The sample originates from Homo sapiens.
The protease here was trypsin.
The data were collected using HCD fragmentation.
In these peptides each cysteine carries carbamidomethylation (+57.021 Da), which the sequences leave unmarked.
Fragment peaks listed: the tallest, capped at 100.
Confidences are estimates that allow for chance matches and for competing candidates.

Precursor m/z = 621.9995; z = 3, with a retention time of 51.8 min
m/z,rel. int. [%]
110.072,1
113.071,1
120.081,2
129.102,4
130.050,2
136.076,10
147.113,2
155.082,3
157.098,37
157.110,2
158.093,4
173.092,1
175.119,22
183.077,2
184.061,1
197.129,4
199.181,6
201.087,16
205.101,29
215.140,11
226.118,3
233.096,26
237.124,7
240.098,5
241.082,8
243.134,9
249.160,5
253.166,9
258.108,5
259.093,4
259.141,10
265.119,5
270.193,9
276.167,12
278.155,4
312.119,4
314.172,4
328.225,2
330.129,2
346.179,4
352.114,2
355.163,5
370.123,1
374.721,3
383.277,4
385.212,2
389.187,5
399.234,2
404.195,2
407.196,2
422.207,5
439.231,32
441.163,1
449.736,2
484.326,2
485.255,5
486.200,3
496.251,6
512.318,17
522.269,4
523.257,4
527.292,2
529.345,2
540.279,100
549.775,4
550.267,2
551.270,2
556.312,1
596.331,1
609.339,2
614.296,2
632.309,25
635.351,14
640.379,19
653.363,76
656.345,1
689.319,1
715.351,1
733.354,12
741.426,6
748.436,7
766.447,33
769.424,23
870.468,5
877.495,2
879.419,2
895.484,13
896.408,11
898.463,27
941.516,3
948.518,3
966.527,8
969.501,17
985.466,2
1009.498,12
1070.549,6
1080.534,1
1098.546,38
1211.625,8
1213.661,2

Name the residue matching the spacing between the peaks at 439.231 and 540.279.
The gap amounts to 101.048; the matching residue is threonine (T) at residue mass 101.048.

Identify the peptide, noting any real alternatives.
#1 LRLEQEEAELLTYTR (0.99)

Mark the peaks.
540.279 (y4), 653.363 (y5), 1098.546 (b9), 766.447 (y6), 439.231 (y3), 898.463 (b7), 769.424 (b6), 175.119 (y1), 640.379 (b5), 969.501 (b8), 512.318 (b4), 201.087 (EA internal), 635.351 (y5-18), 895.484 (y7), 276.167 (y2), 215.140 (LT internal), 259.141 (y2-17), 136.076 (immonium Y), 270.193 (b2), 253.166 (b2-17), 243.134 (LE internal), 1211.625 (b10), 966.527 (y8), 241.082 (EE-18 internal), 237.124 (TY-28 internal), 748.436 (y6-18), 741.426 (a6), 1070.549 (a9), 422.207 (y3-17), 240.098 (EQ-18 internal), 258.108 (EQ internal), 265.119 (TY internal), 870.468 (a7), 485.255 (b8^2+), 197.129 (LT-18 internal), 549.775 (b9^2+), 314.172 (AEL internal), 158.093 (y1-17), 312.119 (EEA-18 internal), 383.277 (b3), 259.093 (EE internal), 523.257 (y4-17), 522.269 (y4-18), 374.721 (y6-18^2+), 948.518 (y8-18), 484.326 (a4), 157.110 (y1-18), 449.736 (b7^2+), 527.292 (RLEQ internal), 183.077 (EA-18 internal), 399.234 (RLE internal), 330.129 (EEA internal), 385.212 (b6^2+), 328.225 (LLT internal), 1080.534 (b9-18), 173.092 (EA-28 internal)

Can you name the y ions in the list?
y1, y2, y3, y4, y5, y6, y7 and y8.

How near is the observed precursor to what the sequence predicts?
The mass error is +1.5 ppm, as the calculated m/z is 621.9985.